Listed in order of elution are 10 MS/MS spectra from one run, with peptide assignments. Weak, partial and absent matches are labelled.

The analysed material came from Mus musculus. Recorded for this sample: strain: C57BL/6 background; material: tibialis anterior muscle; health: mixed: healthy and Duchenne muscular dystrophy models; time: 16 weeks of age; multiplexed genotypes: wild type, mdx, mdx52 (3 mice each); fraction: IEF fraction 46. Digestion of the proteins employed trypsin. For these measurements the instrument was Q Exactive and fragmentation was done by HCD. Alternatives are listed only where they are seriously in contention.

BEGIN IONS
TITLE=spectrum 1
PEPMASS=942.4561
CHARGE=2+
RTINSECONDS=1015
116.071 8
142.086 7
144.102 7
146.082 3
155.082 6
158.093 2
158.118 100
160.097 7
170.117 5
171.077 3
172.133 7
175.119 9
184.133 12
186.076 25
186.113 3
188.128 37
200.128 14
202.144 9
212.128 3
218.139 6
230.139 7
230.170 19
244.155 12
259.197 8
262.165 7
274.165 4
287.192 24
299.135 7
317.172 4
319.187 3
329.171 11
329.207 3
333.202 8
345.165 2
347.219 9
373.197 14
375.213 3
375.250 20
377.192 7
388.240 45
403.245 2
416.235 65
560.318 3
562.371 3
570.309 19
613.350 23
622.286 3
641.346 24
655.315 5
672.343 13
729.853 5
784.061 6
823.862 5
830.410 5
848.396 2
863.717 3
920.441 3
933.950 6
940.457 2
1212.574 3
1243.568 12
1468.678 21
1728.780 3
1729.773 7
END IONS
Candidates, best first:
#1 [TMT6plex]-GEPGAP[Oxidation]GENGTP[Oxidation]GQAGAR [40%]
#2 something unlisted [60%]
Peak annotations: 158.093 y1-17 | 175.119 y1 | 230.170 whole tag | 259.197 a1 | 287.192 b1 | 299.135 internal P[Oxidation]GQ | 388.240 a2 | 416.235 b2 | 570.309 b4 | 613.350 a5 | 622.286 y13^2 | 641.346 b5 | 655.315 y7-17 | 672.343 y7 | 830.410 y9 | 933.950 p-17^2 | 940.457 b8 | 1212.574 b11 | 1243.568 y13 | 1468.678 y16

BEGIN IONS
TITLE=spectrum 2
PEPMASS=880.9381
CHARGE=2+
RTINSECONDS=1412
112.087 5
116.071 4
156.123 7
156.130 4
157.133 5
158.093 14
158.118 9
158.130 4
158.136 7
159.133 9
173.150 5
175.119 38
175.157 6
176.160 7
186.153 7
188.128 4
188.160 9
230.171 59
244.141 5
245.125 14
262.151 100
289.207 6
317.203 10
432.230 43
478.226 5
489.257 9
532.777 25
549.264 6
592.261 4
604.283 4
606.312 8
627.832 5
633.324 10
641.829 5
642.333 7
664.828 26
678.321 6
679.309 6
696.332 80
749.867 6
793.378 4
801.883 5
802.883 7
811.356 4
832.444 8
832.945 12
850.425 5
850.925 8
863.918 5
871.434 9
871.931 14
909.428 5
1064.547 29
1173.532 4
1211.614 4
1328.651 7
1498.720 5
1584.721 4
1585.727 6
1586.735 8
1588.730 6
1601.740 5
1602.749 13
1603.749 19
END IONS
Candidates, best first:
#1 [TMT6plex]-SDC[Carbamidomethyl]K[TMT6plex]DFASESR at M+1 [99%]
Modified residues: a TMT 6/10/11-plex tag on the N-terminus, carbamidomethylation on C3 and a TMT 6/10/11-plex tag on K4
Backbone bonds with an ion: 9 of 10
Organism: Mus musculus
Peak annotations: 112.087 R-17 immonium | 158.093 y1-17 | 175.119 y1 | 230.171 whole tag | 244.141 y2-18 | 245.125 y2-17 | 262.151 y2 | 289.207 a1 | 317.203 b1 | 432.230 b2 | 478.226 y4 | 532.777 b5^2 | 549.264 y5 | 592.261 b3 | 606.312 b6^2 | 633.324 internal DC[Carbamidomethyl]K[TMT6plex] | 641.829 b7^2 | 642.333 b7^2 13C | 664.828 y9^2 | 678.321 y6-18 | 679.309 y6-17 | 696.332 y6 | 749.867 b9^2 | 793.378 b10^2 | 811.356 y7 | 871.434 p-18^2 | 871.931 p-17^2 | 1064.547 b5 | 1211.614 b6 | 1328.651 y9 | 1498.720 b9

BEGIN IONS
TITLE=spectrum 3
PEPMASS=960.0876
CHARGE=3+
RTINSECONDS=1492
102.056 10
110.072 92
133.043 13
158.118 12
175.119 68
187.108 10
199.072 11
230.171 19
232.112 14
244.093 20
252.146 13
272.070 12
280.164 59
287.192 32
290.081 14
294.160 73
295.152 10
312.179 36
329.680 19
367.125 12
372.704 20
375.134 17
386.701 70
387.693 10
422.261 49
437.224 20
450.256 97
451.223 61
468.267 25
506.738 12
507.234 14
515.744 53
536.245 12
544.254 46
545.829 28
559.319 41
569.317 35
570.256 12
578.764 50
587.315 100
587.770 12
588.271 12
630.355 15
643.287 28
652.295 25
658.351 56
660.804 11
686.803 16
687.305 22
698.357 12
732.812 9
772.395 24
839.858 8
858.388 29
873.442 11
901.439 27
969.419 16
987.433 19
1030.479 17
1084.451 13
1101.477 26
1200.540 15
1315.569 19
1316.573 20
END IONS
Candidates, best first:
#1 [TMT6plex]-GYHANEEGSEC[Carbamidomethyl]VDVNEC[Carbamidomethyl]ETGVHR at M+1 [99%]
Modified residues: a TMT 6/10/11-plex tag on the N-terminus, carbamidomethylation on C11 and carbamidomethylation on C17
Backbone bonds with an ion: 20 of 22
Organism: Mus musculus
Peak annotations: 102.056 E immonium | 110.072 H immonium | 133.043 C(cam) immonium | 175.119 y1 | 230.171 whole tag | 244.093 internal NE | 272.070 internal EC[Carbamidomethyl]-18 | 287.192 b1 | 290.081 internal EC[Carbamidomethyl] | 294.160 b3^2 | 295.152 y2-17 | 312.179 y2 | 329.680 b4^2 | 375.134 internal C[Carbamidomethyl]VD | 386.701 b5^2 | 422.261 a2 | 450.256 b2 | 451.223 b6^2 | 468.267 y4 | 506.738 b7-18^2 | 507.234 b7-17^2 | 515.744 b7^2 | 544.254 b8^2 | 559.319 a3 | 569.317 y5 | 578.764 b9-18^2 | 587.315 b3 | 587.770 b9^2 | 588.271 b9^2 13C | 630.355 a4 | 643.287 b10-18^2 | 652.295 b10^2 | 658.351 b4 | 698.357 y6 | 772.395 b5 | 858.388 y7 | 873.442 a6 | 901.439 b6 | 969.419 y8-18 | 987.433 y8 | 1030.479 b7 | 1084.451 y9-17 | 1101.477 y9 | 1200.540 y10 | 1315.569 y11 | 1316.573 y11 13C

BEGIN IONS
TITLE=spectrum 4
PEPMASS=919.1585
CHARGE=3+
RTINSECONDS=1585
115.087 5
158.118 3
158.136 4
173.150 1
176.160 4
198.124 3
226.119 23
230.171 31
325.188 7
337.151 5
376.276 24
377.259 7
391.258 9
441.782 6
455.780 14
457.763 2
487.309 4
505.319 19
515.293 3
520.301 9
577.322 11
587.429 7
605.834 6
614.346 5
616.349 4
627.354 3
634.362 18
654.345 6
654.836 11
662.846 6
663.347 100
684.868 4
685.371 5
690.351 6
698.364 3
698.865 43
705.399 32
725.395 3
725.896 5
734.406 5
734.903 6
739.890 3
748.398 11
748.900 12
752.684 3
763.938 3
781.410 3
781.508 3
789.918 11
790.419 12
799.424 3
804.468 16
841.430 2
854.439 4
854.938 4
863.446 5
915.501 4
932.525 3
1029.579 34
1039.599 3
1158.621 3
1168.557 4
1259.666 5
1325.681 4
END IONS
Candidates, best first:
#1 [TMT6plex]-K[TMT6plex]GHEENGDAVTEPQVAEEK[TMT6plex] at M+1 [99%]
Modified residues: a TMT 6/10/11-plex tag on the N-terminus, a TMT 6/10/11-plex tag on K1 and a TMT 6/10/11-plex tag on K19
Backbone bonds with an ion: 17 of 18
Organism: Mus musculus
Peak annotations: 198.124 internal PQ-28 | 226.119 internal PQ | 230.171 whole tag | 325.188 internal PQV | 376.276 y1 | 391.258 b3^2 | 455.780 b4^2 | 457.763 y6-18^2 | 487.309 y2-18 | 505.319 y2 | 515.293 y7^2 | 520.301 b5^2 | 577.322 b6^2 | 587.429 b1 | 605.834 b7^2 | 616.349 y3-18 | 634.362 y3 | 654.345 b8-18^2 | 654.836 b8-17^2 | 663.347 b8^2 | 690.351 b9-17^2 | 698.865 b9^2 | 705.399 y4 | 739.890 b10-17^2 | 748.398 b10^2 | 748.900 b10^2 13C | 781.508 b3 | 789.918 b11-18^2 | 790.419 b11-18^2 13C | 804.468 y5 | 854.439 b12-18^2 | 854.938 b12-17^2 | 863.446 b12^2 | 915.501 y6-17 | 932.525 y6 | 1029.579 y7 | 1039.599 b5 | 1158.621 y8 | 1259.666 y9 | 1325.681 b8

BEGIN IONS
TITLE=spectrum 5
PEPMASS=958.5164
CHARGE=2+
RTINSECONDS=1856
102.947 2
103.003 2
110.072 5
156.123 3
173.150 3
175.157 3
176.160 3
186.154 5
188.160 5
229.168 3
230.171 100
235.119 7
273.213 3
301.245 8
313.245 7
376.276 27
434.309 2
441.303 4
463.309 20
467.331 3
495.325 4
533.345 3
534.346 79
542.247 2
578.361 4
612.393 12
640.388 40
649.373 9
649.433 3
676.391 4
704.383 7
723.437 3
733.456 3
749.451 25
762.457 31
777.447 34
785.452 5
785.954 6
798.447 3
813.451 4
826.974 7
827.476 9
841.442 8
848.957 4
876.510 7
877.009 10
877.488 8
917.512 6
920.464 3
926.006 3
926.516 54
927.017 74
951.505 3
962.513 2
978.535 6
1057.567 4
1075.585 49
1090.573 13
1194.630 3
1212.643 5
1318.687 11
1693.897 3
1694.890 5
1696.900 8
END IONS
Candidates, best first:
#1 [TMT6plex]-VM[Oxidation]K[Succinyl]HPTDLDASK[TMT6plex] [90%]
Modified residues: a TMT 6/10/11-plex tag on the N-terminus, oxidation on M2, succinylation on K3 and a TMT 6/10/11-plex tag on K12
Mass error: +2.9 ppm
Backbone bonds with an ion: 9 of 11
Organism: Mus musculus
Peak annotations: 110.072 H immonium | 230.171 whole tag | 301.245 a1 | 376.276 y1 | 463.309 y2 | 534.346 y3 | 542.247 internal PTDLD | 640.388 b3-64 | 649.373 y4 | 676.391 a3 | 704.383 b3 | 762.457 y5 | 777.447 b4-64 | 813.451 a4 | 841.442 b4 | 877.488 y6 | 926.516 p-64^2 | 927.017 p-64^2 13C | 978.535 y7 | 1057.567 y8-18 | 1075.585 y8 | 1090.573 b7-64 | 1194.630 y9-18 | 1212.643 y9 | 1318.687 b9-64

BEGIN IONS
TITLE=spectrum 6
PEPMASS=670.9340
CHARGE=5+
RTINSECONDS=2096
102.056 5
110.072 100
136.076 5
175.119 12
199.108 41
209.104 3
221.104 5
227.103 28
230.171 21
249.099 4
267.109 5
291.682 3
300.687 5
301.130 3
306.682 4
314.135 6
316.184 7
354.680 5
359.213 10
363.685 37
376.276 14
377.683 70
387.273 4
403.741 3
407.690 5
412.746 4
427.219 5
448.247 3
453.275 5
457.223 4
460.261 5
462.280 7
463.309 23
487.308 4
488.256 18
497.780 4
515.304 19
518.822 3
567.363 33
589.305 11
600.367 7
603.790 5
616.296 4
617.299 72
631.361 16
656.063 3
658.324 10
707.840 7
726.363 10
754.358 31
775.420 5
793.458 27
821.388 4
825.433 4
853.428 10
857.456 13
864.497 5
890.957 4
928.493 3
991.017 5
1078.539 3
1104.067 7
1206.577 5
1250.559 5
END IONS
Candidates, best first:
#1 [TMT6plex]-EEEHVPEPESIVHREEEHAPEPM[Oxidation]VLR at M+1 [80%]
#2 [TMT6plex]-EEEHVPEPESIVHREEEHAPEP[Oxidation]MVLR at M+1 [5%]
The peaks do not settle the modification site.
Organism: Mus musculus
Peak annotations (first sequence): 102.056 E immonium | 110.072 H immonium | 175.119 y1 | 199.108 internal PE-28 | 209.104 internal HA | 227.103 internal PE | 230.171 whole tag | 249.099 internal EH-18 | 267.109 internal EH | 314.135 internal PES | 316.184 y5^2 | 359.213 b1 | 377.683 b4^2 | 387.273 y3 | 427.219 b5^2 | 460.261 a2 | 488.256 b2 | 567.363 y5-64 | 589.305 a3 | 617.299 b3 | 631.361 y5 | 726.363 a4 | 754.358 b4 | 793.458 y7-64 | 825.433 a5 | 853.428 b5 | 857.456 y7 | 864.497 y8-64 | 928.493 y8

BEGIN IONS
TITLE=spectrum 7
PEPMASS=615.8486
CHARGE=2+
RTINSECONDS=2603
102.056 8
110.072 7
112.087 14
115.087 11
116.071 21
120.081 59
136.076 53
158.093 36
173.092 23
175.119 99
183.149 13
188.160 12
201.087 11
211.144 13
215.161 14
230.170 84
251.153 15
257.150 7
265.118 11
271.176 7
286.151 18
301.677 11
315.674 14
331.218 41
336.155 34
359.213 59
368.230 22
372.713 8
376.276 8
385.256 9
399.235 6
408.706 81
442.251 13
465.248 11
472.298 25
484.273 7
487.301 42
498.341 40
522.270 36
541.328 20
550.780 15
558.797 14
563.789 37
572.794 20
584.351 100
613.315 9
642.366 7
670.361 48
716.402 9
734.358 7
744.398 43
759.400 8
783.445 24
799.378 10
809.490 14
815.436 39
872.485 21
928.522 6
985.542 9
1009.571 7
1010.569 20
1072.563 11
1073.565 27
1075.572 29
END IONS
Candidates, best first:
#1 [TMT6plex]-ELE[Methyl]EALGAR [45%]
#2 [TMT6plex]-ELEE[Methyl]ALGAR [40%]
The peaks do not settle the modification site.
Organism: Mus musculus
Peak annotations (first sequence): 102.056 E immonium | 112.087 R-17 immonium | 158.093 y1-17 | 175.119 y1 | 230.170 whole tag | 286.151 y3-17 | 331.218 a1 | 359.213 b1 | 399.235 y4-17 | 472.298 b2 | 487.301 y5 | 716.402 a4 | 744.398 b4 | 759.400 y7 | 815.436 b5 | 872.485 y8 | 928.522 b6 | 985.542 b7

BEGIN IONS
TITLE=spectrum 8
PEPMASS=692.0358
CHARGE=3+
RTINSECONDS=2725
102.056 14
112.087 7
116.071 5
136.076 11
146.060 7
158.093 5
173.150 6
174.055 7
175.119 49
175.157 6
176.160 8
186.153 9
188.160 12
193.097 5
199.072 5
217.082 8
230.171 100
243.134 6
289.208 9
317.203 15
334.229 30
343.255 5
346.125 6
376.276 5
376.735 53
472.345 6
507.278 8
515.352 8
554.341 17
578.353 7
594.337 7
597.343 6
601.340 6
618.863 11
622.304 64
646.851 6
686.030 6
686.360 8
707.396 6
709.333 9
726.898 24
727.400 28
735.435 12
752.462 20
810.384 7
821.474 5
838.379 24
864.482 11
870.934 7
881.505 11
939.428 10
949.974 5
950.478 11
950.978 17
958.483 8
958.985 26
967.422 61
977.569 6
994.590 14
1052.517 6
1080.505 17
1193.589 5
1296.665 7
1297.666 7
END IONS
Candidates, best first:
#1 [TMT6plex]-SW[Trp->Kynurenin]DSEEILEGYK[TMT6plex]R [90%]
Modified residues: a TMT 6/10/11-plex tag on the N-terminus, oxidation to kynurenine on W2 and a TMT 6/10/11-plex tag on K12
Mass error: +3.4 ppm
Backbone bonds with an ion: 10 of 12
Organism: Mus musculus
Peak annotations: 102.056 E immonium | 112.087 R-17 immonium | 136.076 Y immonium | 158.093 y1-17 | 175.119 y1 | 199.072 internal SE-18 | 217.082 internal SE | 230.171 whole tag | 243.134 internal EI | 289.208 a1 | 317.203 b1 | 346.125 internal SEE | 376.735 y4^2 | 507.278 b2 | 515.352 y2-17 | 554.341 y7^2 | 578.353 internal GYK[TMT6plex] | 618.863 y8^2 | 622.304 b3 | 686.030 p-18^3 | 686.360 p-17^3 | 707.396 internal EGYK[TMT6plex] | 709.333 b4 | 726.898 y10^2 | 727.400 y10^2 13C | 735.435 y4-17 | 752.462 y4 | 810.384 a5 | 838.379 b5 | 864.482 y5-17 | 870.934 y12-17^2 | 881.505 y5 | 939.428 a6 | 967.422 b6 | 977.569 y6-17 | 994.590 y6 | 1052.517 a7 | 1080.505 b7 | 1193.589 b8

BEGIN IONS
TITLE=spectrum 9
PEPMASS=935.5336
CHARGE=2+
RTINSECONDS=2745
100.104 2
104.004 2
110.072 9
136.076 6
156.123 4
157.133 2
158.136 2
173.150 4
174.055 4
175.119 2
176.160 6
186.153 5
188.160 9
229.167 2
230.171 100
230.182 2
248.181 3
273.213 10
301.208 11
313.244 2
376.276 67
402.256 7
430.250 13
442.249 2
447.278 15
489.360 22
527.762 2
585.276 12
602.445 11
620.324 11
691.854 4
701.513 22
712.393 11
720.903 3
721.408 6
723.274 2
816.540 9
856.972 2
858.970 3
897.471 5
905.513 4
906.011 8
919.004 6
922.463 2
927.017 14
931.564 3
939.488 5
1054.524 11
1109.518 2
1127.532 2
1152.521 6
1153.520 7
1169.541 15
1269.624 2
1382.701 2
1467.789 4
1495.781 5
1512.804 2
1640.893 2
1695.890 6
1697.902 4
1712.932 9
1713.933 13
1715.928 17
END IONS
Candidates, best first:
#1 [TMT6plex]-AEW[Trp->Kynurenin]YRDDVLLK[TMT6plex] [90%]
Modified residues: a TMT 6/10/11-plex tag on the N-terminus, oxidation to kynurenine on W3 and a TMT 6/10/11-plex tag on K11
Mass error: +6.7 ppm
Backbone bonds with an ion: 9 of 10
Organism: Mus musculus
Peak annotations: 136.076 Y immonium | 230.171 whole tag | 273.213 a1 | 301.208 b1 | 376.276 y1 | 402.256 a2 | 430.250 b2 | 489.360 y2 | 527.762 b6^2 | 585.276 b7^2 | 602.445 y3 | 620.324 b3 | 701.513 y4 | 712.393 y9-17^2 | 720.903 y9^2 | 816.540 y5 | 922.463 b5-17 | 927.017 p-17^2 | 931.564 y6 | 939.488 b5 | 1054.524 b6 | 1152.521 b7-17 | 1153.520 b7-17 13C | 1169.541 b7

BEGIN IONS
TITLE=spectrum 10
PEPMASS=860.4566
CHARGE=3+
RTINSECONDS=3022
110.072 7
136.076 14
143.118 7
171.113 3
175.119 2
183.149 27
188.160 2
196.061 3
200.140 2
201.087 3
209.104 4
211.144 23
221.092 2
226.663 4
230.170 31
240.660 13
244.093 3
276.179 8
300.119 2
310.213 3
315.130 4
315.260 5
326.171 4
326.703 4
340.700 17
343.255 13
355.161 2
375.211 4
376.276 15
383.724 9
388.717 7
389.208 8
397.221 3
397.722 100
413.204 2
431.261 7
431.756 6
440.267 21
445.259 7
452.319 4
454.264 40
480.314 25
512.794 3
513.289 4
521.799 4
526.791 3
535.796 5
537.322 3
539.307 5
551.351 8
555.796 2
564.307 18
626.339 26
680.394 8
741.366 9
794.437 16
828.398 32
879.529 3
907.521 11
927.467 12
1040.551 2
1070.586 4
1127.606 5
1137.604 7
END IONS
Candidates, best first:
#1 [TMT6plex]-IHAENLYGISDPLVSDSM[Dioxidation]K[TMT6plex] [90%]
Modified residues: a TMT 6/10/11-plex tag on the N-terminus, dioxidation on M18 and a TMT 6/10/11-plex tag on K19
Mass error: +4.9 ppm
Backbone bonds with an ion: 16 of 18
Organism: Mus musculus
Peak annotations: 110.072 H immonium | 136.076 Y immonium | 143.118 internal GI-28 | 171.113 internal GI | 183.149 internal PL-28 | 201.087 internal AE | 209.104 internal HA | 211.144 internal PL | 221.092 internal YG | 230.170 whole tag | 240.660 b2^2 | 244.093 internal EN | 276.179 b3^2 | 300.119 internal SDP | 310.213 internal PLV | 315.130 internal AEN | 315.260 a1 | 326.171 internal DPL | 340.700 b4^2 | 343.255 b1 | 376.276 y1 | 388.717 b5-18^2 | 389.208 b5-17^2 | 397.722 b5^2 | 413.204 internal ISDP | 445.259 b6-18^2 | 452.319 a2 | 454.264 b6^2 | 480.314 b2 | 526.791 b7-18^2 | 535.796 b7^2 | 539.307 y2 | 551.351 b3 | 555.796 b8-17^2 | 564.307 b8^2 | 626.339 y3 | 680.394 b4 | 741.366 y4 | 794.437 b5 | 828.398 y5 | 879.529 a6 | 907.521 b6 | 927.467 y6 | 1040.551 y7 | 1070.586 b7 | 1127.606 b8 | 1137.604 y8